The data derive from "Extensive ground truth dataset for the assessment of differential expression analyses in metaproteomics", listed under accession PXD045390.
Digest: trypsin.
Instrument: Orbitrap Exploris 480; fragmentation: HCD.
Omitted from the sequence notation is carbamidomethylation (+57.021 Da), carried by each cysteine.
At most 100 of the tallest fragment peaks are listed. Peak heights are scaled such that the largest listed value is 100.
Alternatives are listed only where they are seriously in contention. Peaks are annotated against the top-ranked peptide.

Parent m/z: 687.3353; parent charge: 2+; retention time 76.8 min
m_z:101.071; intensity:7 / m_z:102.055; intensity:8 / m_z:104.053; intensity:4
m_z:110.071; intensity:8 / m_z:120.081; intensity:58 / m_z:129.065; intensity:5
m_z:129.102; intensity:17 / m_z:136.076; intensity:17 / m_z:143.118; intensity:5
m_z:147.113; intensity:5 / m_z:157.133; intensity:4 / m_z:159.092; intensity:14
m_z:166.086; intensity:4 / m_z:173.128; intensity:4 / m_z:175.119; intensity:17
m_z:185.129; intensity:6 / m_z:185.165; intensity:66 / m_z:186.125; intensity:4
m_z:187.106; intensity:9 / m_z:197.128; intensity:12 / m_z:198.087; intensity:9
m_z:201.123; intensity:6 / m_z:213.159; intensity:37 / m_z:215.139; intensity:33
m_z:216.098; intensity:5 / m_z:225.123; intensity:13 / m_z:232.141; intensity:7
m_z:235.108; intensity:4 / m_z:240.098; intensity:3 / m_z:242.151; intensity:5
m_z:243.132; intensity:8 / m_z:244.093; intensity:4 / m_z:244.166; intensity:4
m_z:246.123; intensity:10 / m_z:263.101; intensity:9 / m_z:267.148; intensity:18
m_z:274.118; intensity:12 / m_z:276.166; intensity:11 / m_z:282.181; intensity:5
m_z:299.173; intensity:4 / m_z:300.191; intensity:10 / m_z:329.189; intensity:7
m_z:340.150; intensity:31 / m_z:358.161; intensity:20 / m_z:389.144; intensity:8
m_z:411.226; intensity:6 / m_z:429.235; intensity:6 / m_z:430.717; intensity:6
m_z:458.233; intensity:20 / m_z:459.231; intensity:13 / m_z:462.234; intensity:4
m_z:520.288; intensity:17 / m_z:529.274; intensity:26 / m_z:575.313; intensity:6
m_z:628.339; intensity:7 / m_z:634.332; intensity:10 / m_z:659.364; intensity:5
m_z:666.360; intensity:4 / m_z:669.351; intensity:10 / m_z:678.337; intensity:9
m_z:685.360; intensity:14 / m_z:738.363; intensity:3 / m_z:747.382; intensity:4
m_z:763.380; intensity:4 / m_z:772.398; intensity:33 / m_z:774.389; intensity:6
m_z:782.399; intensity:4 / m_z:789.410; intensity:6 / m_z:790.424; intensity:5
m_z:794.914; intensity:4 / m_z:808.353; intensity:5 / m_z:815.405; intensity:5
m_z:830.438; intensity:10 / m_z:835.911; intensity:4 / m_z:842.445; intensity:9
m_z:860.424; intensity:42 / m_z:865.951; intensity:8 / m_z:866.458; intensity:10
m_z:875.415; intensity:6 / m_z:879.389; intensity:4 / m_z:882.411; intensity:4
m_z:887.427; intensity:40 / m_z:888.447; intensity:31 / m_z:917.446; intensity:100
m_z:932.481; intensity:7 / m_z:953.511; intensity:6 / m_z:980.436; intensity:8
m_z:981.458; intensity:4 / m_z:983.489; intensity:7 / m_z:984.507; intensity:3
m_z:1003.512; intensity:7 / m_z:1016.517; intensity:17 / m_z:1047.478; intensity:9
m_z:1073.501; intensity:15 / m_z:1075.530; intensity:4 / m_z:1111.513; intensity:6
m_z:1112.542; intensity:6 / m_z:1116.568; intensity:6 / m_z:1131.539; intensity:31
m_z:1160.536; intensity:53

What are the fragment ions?
175.12 = y(1), 520.29 = y(4), 634.33 = y(5), 763.38 = y(6), 860.42 = y(7), 430.72 = y(7)^2, 917.45 = y(8), 459.23 = y(8)^2, 1016.52 = y(9), 1131.54 = y(10), 243.13 = b(2), 358.16 = b(3), 225.12 = b(2)-18, 340.15 = b(3)-18, 102.06 = a(1), 215.14 = a(2), 678.34 = parent-18^2, 120.08 = Imm-F

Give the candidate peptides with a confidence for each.
EIDVGPENPTFR (near certain)
Apparently also in the isolation window: VISWDSGVAPEGR (2+), giving 213.16 = b(2), 232.14 = y(2), 300.19 = b(3), 458.23 = y(4), 529.27 = y(5), 628.34 = y(6), 685.36 = y(7), 772.40 = y(8), 887.43 = y(9), 1073.50 = y(10), 1160.54 = y(11)